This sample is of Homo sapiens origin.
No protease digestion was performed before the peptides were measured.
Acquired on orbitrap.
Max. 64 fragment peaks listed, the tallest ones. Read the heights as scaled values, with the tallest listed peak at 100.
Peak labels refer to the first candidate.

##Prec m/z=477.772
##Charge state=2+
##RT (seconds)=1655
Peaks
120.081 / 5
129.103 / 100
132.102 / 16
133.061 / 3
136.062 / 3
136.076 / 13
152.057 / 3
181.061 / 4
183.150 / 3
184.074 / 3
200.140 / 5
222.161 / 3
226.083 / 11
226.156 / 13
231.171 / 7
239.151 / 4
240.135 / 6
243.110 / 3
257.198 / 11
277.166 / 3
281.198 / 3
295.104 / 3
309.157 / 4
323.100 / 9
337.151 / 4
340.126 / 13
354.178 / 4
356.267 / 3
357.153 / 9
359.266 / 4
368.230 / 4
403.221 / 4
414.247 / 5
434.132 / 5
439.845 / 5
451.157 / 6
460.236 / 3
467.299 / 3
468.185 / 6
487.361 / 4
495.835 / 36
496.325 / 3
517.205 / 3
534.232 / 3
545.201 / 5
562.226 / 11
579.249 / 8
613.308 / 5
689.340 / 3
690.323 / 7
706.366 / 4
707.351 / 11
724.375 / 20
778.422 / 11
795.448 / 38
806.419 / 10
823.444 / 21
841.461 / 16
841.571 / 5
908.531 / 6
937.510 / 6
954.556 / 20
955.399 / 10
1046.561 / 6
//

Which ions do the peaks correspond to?
a7+: 795.45
b7+: 823.44
b6+: 724.38
y1+: 132.10
b3+: 340.13
b6-NH3+: 707.35
b2+: 226.08
b7-NH3+: 806.42
NNQ internal: 357.15
b3-NH3+: 323.10
b5-NH3+: 579.25
y2+: 231.17
b4-NH3+: 451.16
b4+: 468.19
y4+: 487.36
b6-H2O+: 706.37
b7-H2O++: 403.22
b6-NH3++: 354.18
y3+: 359.27
KKV internal: 356.27

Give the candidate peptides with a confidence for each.
[Gln->pyro-Glu]-QNNQKKVL
Confidence: high
Alternative assignments: none found

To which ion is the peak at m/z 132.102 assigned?
m/z 132.102 represents y1+, namely the last residue (L), charge 1+.

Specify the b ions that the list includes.
b2, b3, b4, b6 and b7.